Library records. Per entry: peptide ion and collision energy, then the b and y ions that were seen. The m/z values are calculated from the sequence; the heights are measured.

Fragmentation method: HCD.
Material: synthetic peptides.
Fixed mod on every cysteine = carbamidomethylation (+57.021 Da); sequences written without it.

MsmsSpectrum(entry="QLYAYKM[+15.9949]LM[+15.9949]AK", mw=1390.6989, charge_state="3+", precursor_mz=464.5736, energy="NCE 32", masses=[147.1128, 218.1499, 242.1499, 313.1560, 365.1853, 377.2035, 405.2133, 458.7352, 476.2504, 478.2694, 494.2537, 575.7854, 623.3040, 625.3048, 632.3275, 916.4631, 987.5002], heights=[999, 284, 90, 38, 232, 341, 53, 584, 40, 392, 744, 379, 43, 490, 52, 81, 35], ion=["y1", "y2", "b2", "y5^2+", "y3", "y6^2+", "b3", "y7^2+", "b4", "y4", "y8^2+", "y9^2+", "b10^2+", "y5", "y10^2+", "y7", "y8"])

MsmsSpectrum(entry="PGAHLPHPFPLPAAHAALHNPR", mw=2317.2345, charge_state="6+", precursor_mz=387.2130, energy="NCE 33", masses=[155.0815, 175.1190, 182.0924, 226.1186, 237.4626, 238.6344, 262.1404, 272.1717, 287.1608, 305.8351, 318.6824, 355.6903, 363.1775, 385.5441, 386.2146, 389.7196, 404.2166, 458.2490, 476.2616, 477.7509, 493.7676, 523.2736, 529.2861, 573.3143, 577.8125, 634.3546, 636.3576, 707.3947, 710.3733, 778.4318, 915.4908, 986.5279], heights=[259, 601, 138, 157, 61, 66, 303, 800, 51, 64, 92, 999, 789, 365, 614, 201, 338, 731, 579, 796, 345, 621, 376, 127, 623, 91, 356, 672, 474, 920, 193, 67], ion=["b2", "y1", "b4^2+", "b3", "b7^3+", "b5^2+", "y4^2+", "y2", "b6^2+", "y8^3+", "y5^2+", "b7^2+", "b4", "y11^3+", "y3", "y7^2+", "b8^2+", "y8^2+", "b5", "b9^2+", "y9^2+", "y4", "y10^2+", "b6", "y11^2+", "y12^2+", "y5", "y6", "b7", "y7", "y8", "y9"])

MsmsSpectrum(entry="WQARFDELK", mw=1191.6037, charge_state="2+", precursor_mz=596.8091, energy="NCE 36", masses=[147.1128, 260.1969, 315.1452, 386.1823, 389.2395, 402.6930, 467.2143, 503.7694, 504.2664, 542.2834, 651.3348, 689.3518, 804.3787, 807.4359, 878.4730, 933.4213, 1006.5316, 1046.5054], heights=[584, 348, 71, 23, 52, 7, 24, 32, 24, 58, 20, 18, 685, 23, 251, 999, 154, 186], ion=["y1", "y2", "b2", "b3", "y3", "b6^2+", "b7^2+", "y8^2+", "y4", "b4", "y5", "b5", "b6", "y6", "y7", "b7", "y8", "b8"])

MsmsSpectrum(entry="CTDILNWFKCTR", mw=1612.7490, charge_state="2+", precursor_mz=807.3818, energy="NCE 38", masses=[175.1190, 262.0856, 276.1666, 377.1125, 436.1973, 449.2236, 490.1966, 562.7871, 564.2922, 603.2807, 711.3607, 717.3236, 897.4399, 1011.4829, 1124.5670, 1237.6510, 1352.6780, 1453.7256], heights=[125, 258, 109, 999, 205, 23, 155, 25, 209, 30, 358, 19, 346, 676, 541, 111, 165, 21], ion=["y1", "b2", "y2", "b3", "y3", "y6^2+", "b4", "y8^2+", "y4", "b5", "y5", "b6", "y6", "y7", "y8", "y9", "y10", "y11"])

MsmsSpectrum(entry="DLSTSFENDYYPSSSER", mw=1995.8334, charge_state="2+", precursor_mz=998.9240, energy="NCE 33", masses=[175.1190, 229.1183, 304.1616, 316.1503, 391.1936, 478.2256, 565.2576, 662.3104, 825.3737, 988.4371, 1103.4640, 1217.5070, 1346.5496, 1493.6179, 1580.6499], heights=[110, 161, 20, 67, 48, 40, 63, 999, 277, 247, 97, 204, 183, 109, 74], ion=["y1", "b2", "y2", "b3", "y3", "y4", "y5", "y6", "y7", "y8", "y9", "y10", "y11", "y12", "y13"])

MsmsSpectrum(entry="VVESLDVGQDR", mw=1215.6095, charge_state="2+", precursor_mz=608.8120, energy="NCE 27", masses=[175.1190, 199.1441, 290.1459, 328.1867, 401.7063, 415.2187, 418.2045, 445.2223, 475.2259, 509.7436, 528.3028, 559.2778, 574.2944, 643.3297, 689.3213, 742.3981, 799.4196, 802.4053, 889.4374, 927.4782, 1018.4800, 1042.5051, 1117.5483], heights=[51, 586, 43, 145, 17, 91, 39, 6, 460, 66, 30, 53, 273, 76, 584, 28, 5, 189, 517, 2, 999, 3, 55], ion=["y1", "b2", "y2", "b3", "y7^2+", "b4", "y3", "y8^2+", "y4", "y9^2+", "b5", "y10^2+", "y5", "b6", "y6", "b7", "b8", "y7", "y8", "b9", "y9", "b10", "y10"])

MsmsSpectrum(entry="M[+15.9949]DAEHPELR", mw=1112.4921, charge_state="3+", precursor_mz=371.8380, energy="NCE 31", masses=[175.1190, 257.6528, 263.0696, 288.2030, 326.1823, 334.1067, 390.7036, 417.2456, 426.2221, 463.1493, 483.7356, 514.2984, 651.3573, 780.3999], heights=[149, 606, 26, 461, 165, 19, 31, 312, 32, 39, 39, 999, 90, 16], ion=["y1", "y4^2+", "b2", "y2", "y5^2+", "b3", "y6^2+", "y3", "y7^2+", "b4", "y8^2+", "y4", "y5", "y6"])

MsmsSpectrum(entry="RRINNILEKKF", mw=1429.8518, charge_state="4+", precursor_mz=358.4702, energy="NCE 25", masses=[166.0863, 270.6719, 294.1812, 327.6934, 384.2354, 422.2762, 422.5982, 440.7774, 505.2987, 551.3188, 569.3462, 664.4028], heights=[107, 49, 161, 999, 679, 109, 133, 133, 182, 260, 164, 104], ion=["y1", "b4^2+", "y2", "b5^2+", "b6^2+", "y3", "b10^3+", "b7^2+", "b8^2+", "y4", "b9^2+", "y5"])

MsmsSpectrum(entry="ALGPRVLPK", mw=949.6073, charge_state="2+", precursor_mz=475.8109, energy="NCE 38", masses=[147.1128, 185.1284, 242.1499, 244.1656, 297.6897, 354.2318, 355.2396, 357.2496, 383.7503, 440.2924, 456.3181, 495.3038, 594.3722, 612.4191, 707.4563, 709.4719, 766.4934, 879.5775], heights=[390, 218, 32, 999, 22, 5, 25, 46, 57, 57, 10, 318, 578, 17, 720, 100, 599, 56], ion=["y1", "b2", "b3", "y2", "b6^2+", "b7^2+", "y6^2+", "y3", "y7^2+", "y8^2+", "y4", "b5", "b6", "y5", "b7", "y6", "y7", "y8"])

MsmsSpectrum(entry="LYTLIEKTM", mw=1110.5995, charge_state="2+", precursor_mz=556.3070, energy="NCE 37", masses=[150.0583, 251.1060, 277.1547, 378.2024, 379.2010, 491.2864, 508.2436, 621.3276, 734.4117, 835.4594, 998.5227], heights=[316, 369, 962, 547, 999, 92, 616, 509, 174, 258, 42], ion=["y1", "y2", "b2", "b3", "y3", "b4", "y4", "y5", "y6", "y7", "y8"])

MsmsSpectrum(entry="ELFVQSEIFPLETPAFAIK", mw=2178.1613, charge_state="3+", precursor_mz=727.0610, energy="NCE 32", masses=[147.1128, 243.1339, 331.2340, 390.2024, 543.8134, 617.3475, 646.3923, 747.4399, 876.4825, 989.5666, 1086.6194, 1233.6877], heights=[323, 738, 228, 670, 457, 298, 782, 520, 999, 330, 929, 303], ion=["y1", "b2", "y3", "b3", "y10^2+", "y11^2+", "y6", "y7", "y8", "y9", "y10", "y11"])

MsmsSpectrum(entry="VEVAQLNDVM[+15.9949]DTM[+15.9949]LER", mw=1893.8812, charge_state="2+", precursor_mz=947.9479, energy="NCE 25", masses=[175.1190, 229.1183, 304.1616, 328.1867, 399.2238, 417.2456, 527.2824, 564.2810, 571.2468, 628.2683, 640.3665, 665.3287, 684.8103, 748.8396, 754.4094, 780.3557, 784.3582, 833.8924, 869.4363, 898.4137, 927.3911, 968.5048, 1026.4595, 1115.5402, 1141.4863, 1230.5671, 1255.5293, 1331.6147, 1368.6134, 1478.6501, 1496.6720, 1567.7091, 1666.7775, 1720.7769], heights=[151, 484, 99, 387, 278, 97, 258, 103, 10, 14, 300, 143, 73, 188, 59, 211, 312, 243, 98, 54, 454, 74, 266, 35, 380, 14, 999, 15, 638, 31, 265, 184, 14, 24], ion=["y1", "b2", "y2", "b3", "b4", "y3", "b5", "y4", "y9^2+", "y10^2+", "b6", "y5", "y11^2+", "y12^2+", "b7", "y6", "y13^2+", "y14^2+", "b8", "y15^2+", "y7", "b9", "y8", "b10", "y9", "b11", "y10", "b12", "y11", "b13", "y12", "y13", "y14", "b15"])

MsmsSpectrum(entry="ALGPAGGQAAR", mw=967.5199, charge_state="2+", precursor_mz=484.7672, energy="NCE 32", masses=[175.1190, 185.1284, 242.1499, 246.1561, 315.6695, 317.1932, 364.1959, 392.7067, 410.2398, 445.2518, 449.2487, 467.2613, 502.2732, 559.2947, 630.3318, 727.3846, 784.4060], heights=[92, 230, 101, 31, 25, 65, 999, 950, 15, 44, 46, 35, 208, 764, 582, 285, 715], ion=["y1", "b2", "b3", "y2", "y7^2+", "y3", "y8^2+", "y9^2+", "b5", "y4", "y10^2+", "b6", "y5", "y6", "y7", "y8", "y9"])